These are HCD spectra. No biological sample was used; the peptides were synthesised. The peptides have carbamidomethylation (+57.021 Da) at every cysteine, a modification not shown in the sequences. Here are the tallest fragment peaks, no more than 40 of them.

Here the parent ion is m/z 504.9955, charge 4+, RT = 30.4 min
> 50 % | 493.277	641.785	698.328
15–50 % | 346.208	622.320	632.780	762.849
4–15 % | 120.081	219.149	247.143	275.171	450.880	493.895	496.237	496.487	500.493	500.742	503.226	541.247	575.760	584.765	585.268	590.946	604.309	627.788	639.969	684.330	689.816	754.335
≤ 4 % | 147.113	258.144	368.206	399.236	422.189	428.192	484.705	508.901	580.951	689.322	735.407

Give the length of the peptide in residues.
Number of residues: 17.

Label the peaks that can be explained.
147.11 y1 +K, 275.17 y2 +Q, 346.21 y3 +A, 493.28 y4 +F, 622.32 y5 +E, 735.41 y6 +L, 368.21 y6^2, 590.95 y15^3, 639.97 y16^3 +F, 247.14 b2 +VF, 484.71 b8^2, 541.25 b9^2 +L, 584.77 b10^2 +S, 641.79 b11^2 +N, 428.19 b11^3, 698.33 b12^2 +L, 762.85 b13^2 +E, 508.90 b13^3, 258.14 y2-NH3, 604.31 y5-H2O, 575.76 b10-H2O^2, 632.78 b11-H2O^2, 689.32 b12-H2O^2, 689.82 b12-NH3^2, 754.34 b13-NH3^2, 219.15 a2, 500.49 prec-H2O^4, 500.74 prec-NH3^4, 120.08 imm F, 585.27 b10^2 M+1

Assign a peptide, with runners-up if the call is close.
{"VFCGHEHTLSNLEFAQK": "almost certain, 99%"}

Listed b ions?
b2, b8, b9, b10, b11, b12 and b13.